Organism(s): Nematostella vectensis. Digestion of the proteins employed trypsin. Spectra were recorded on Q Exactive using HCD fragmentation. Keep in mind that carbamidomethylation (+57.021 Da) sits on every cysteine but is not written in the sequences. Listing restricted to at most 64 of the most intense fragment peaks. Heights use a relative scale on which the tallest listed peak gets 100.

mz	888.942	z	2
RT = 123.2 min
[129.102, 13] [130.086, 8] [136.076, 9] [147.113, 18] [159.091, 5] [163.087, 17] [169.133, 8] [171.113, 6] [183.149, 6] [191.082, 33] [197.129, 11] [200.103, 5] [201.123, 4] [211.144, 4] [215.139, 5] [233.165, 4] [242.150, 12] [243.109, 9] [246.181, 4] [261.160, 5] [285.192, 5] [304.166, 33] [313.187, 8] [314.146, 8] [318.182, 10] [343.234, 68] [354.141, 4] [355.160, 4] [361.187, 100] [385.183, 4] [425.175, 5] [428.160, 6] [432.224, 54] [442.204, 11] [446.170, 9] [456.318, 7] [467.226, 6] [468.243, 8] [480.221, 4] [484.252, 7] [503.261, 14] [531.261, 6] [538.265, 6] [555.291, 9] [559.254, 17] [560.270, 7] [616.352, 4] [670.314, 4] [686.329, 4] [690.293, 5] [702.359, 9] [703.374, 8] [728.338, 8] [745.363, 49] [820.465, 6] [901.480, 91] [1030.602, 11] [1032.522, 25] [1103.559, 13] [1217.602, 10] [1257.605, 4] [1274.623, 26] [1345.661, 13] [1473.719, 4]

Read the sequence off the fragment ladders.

Precursor record: m/z 888.942 | charge 2+ | neutral mass 1775.869 Da.

Reading the y ions from the C-terminus, with water plus a proton (19.018) as the start:
y1 147.113: +128.095 = K
y2 246.181: +99.068 = V
y3 343.234: +97.053 = P
y4 456.318: +113.084 = L/I
y5 616.352: +160.034 = C(+57.02)
y6 703.374: +87.022 = S
y8 901.480: +198.106 = a gap, perhaps P + T
y9 1032.522: +131.042 = M
y10 1103.559: +71.037 = A
y11 1217.602: +114.043 = N
y12 1274.623: +57.021 = G
y13 1345.661: +71.038 = A
y 1473.719: +128.058 = a gap, perhaps Q, or A + G
Delta (MH+ - last y): 303.16 = a gap, perhaps F + R

With a proton (1.007) as the starting point, the b ladder from the N-terminus reads:
b1 191.082: +190.075 = F with the terminal +43.01
b2 304.166: +113.084 = L/I
b3 361.187: +57.021 = G
b4 432.224: +71.037 = A
b5 503.261: +71.037 = A
b 745.363: +242.102 = a gap, perhaps N + Q

Result: (+43.01)-FLGAAGNAM[198.106]SCLPVK, incomplete where a mass is shown. L = Leu or Ile.

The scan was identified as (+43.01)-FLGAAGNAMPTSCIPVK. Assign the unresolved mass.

198.106 Da is PT, whose residues add up to 198.100.
The whole peptide comes to 1775.870 Da, against 1775.869 measured.

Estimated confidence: probable
Annotated peaks:
| m/z | ion |
|---|---|
| 147.113 | y(1) |
| 246.181 | y(2) |
| 343.234 | y(3) |
| 456.318 | y(4) |
| 616.352 | y(5) |
| 703.374 | y(6) |
| 901.480 | y(8) |
| 1032.522 | y(9) |
| 1103.559 | y(10) |
| 1217.602 | y(11) |
| 1274.623 | y(12) |
| 1345.661 | y(13) |
| 1473.719 | y(15) |
| 191.082 | b(1) |
| 304.166 | b(2) |
| 361.187 | b(3) |
| 432.224 | b(4) |
| 503.261 | b(5) |
| 745.363 | b(8) |
| 129.102 | y(1)-H2O |
| 130.086 | y(1)-NH3 |
| 1257.605 | y(12)-NH3 |
| 728.338 | b(8)-NH3 |
| 163.087 | a(1) |
| 169.133 | int. PV-CO |
| 171.113 | int. LG |
| 183.149 | int. IP-CO |
| 197.129 | int. PV |
| 200.103 | int. GAA |
| 211.144 | int. IP |
| 242.150 | int. LGA |
| 243.109 | int. AGN |
| 313.187 | int. LGAA |
| 314.146 | int. AAGN |
| 446.170 | int. PTSC |
| 559.254 | int. PTSCI |